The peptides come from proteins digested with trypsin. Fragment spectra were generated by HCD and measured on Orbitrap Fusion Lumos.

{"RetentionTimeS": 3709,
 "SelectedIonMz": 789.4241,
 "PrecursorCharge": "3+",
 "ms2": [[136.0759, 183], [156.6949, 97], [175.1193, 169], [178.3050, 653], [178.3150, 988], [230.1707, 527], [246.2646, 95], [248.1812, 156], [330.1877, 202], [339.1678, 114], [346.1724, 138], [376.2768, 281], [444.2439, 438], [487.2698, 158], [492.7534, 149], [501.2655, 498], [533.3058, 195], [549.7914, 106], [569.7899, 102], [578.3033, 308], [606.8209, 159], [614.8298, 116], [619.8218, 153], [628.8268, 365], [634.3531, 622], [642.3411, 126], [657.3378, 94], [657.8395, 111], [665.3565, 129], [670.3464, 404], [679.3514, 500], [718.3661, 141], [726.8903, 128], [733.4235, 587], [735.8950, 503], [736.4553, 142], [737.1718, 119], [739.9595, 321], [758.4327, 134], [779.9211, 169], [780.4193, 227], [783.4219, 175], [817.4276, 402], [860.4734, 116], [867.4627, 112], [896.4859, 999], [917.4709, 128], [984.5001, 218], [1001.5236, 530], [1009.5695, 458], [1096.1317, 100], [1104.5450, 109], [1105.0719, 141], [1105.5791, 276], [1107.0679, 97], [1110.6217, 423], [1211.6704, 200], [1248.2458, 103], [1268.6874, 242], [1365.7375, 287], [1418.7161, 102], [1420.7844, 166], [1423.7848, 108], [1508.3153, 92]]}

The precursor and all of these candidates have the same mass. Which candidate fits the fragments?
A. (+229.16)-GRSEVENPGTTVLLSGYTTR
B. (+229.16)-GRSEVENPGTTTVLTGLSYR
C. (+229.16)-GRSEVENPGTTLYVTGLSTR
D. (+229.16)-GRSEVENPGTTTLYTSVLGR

Answer: C
b and y ions that find a matching peak: 15 for A, 15 for B, 21 for C and 15 for D.

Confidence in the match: 99%
Interpreted peaks:
y1 175.12
y5 533.31
y6 634.35
y7 733.42
y8 896.49
y9 1009.57
y10 1110.62
y11 1211.67
y12 1268.69
y13 1365.74
b4++ 330.19
b5 758.43
b6++ 444.24
b7 1001.52
b7++ 501.27
b8++ 549.79
b9++ 578.30
b10++ 628.83
b11++ 679.35
b12++ 735.90
b13++ 817.43
y3-NH3 346.17
b4-NH3 642.34
b7-NH3 984.50
b7-NH3++ 492.75
b9-NH3++ 569.79
b10-H2O++ 619.82
b11-H2O++ 670.35
b12-H2O++ 726.89
prec-H2O+++ 783.42
Imm-Y 136.08
cleaved tag 230.17